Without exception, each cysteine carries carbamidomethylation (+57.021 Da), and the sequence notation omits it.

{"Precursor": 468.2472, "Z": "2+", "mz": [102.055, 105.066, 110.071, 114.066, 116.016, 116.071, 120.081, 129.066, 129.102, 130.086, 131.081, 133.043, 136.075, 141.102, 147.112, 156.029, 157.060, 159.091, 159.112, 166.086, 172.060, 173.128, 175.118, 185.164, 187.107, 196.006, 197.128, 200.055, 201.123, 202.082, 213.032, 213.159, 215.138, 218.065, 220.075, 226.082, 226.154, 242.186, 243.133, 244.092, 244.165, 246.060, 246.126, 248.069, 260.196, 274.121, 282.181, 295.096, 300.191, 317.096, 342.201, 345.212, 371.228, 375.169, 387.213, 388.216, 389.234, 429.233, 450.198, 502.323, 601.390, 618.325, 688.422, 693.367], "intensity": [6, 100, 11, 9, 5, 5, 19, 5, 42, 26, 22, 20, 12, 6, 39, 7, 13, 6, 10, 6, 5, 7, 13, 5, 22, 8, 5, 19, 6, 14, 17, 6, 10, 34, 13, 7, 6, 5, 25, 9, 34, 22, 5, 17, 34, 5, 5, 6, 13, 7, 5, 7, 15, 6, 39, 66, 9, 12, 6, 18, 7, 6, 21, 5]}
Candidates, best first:
  SCSVLELK - very strong
PTMs: only the fixed ones | Molecular formula: C39H70N10O14S | Cleavages seen: 5 of 7 | Order taken from the database: S1-C2, L5-E6
Fragment ions: 102.055 is imm E | 129.102 is y1-H2O+ | 130.086 is y1-NH3+ | 133.043 is imm C(cam) | 147.112 is y1+ | 220.075 is a2+ | 242.186 is y2-H2O+ | 248.069 is b2+ | 260.196 is y2+ | 282.181 is internal SVL-H2O | 300.191 is internal SVL | 342.201 is internal VLE | 371.228 is y3-H2O+ | 429.233 is internal SVLE | 502.323 is y4+ | 601.390 is y5+ | 688.422 is y6+

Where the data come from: The sample derives from Rattus norvegicus. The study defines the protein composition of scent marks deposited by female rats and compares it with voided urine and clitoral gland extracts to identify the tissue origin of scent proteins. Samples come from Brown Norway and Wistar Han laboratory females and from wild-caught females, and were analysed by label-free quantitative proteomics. Sample details: method: nanoLC-MS/MS, data-dependent acquisition, label-free. Proteolysis: trypsin.